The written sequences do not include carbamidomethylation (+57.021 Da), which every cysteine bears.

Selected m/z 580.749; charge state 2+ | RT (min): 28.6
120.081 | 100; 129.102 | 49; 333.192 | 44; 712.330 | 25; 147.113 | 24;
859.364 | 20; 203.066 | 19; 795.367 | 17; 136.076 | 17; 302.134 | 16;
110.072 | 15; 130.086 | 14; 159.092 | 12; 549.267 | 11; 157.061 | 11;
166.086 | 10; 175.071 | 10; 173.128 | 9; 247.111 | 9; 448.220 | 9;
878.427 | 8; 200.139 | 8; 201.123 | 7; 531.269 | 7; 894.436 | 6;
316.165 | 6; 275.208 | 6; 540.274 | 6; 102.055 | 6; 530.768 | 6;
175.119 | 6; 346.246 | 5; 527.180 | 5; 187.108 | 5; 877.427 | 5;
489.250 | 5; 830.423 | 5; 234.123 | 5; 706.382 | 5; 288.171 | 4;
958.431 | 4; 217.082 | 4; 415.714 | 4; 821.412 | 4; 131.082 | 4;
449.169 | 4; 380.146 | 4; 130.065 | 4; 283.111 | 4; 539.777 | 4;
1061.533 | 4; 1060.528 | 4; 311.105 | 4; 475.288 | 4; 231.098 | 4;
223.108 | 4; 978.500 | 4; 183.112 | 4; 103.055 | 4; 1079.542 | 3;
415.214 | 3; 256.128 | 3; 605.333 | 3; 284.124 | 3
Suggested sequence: SDVM[Oxidation]YTDWK
Probability: 99%
Elemental formula: C51H73N11O18S
Share of listed intensity explained: 49%
Protein match: Alpha-1-acid glycoprotein 2 (ORM2, P19652)
Protein positions: 171-179
Observed mass: 1159.483 Da
Assigned peaks: [(129.102, "y1-H2O"), (130.086, "y1-NH3"), (136.076, "Imm-Y"), (147.113, "y1"), (159.092, "Imm-W"), (175.071, "a2"), (203.066, "b2"), (284.124, "b3-H2O"), (302.134, "b3"), (316.165, "y2-NH3"), (333.192, "y2"), (380.146, "int(YTD)"), (448.220, "y3"), (449.169, "b4"), (527.180, "int(M[Oxidation]YTD)"), (549.267, "y4"), (712.330, "y5"), (795.367, "y6-CH4SO"), (859.364, "y6"), (894.436, "y7-CH4SO"), (958.431, "y7")]

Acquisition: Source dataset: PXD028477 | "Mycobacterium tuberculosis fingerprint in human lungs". Organisms in this study: Homo sapiens and Mycobacterium tuberculosis H37Rv. Recorded for this sample: material: exhaled breath condensate; extract: total protein, trypsin digest. Digestion enzyme: trypsin. MS instrument: Q Exactive HF-X.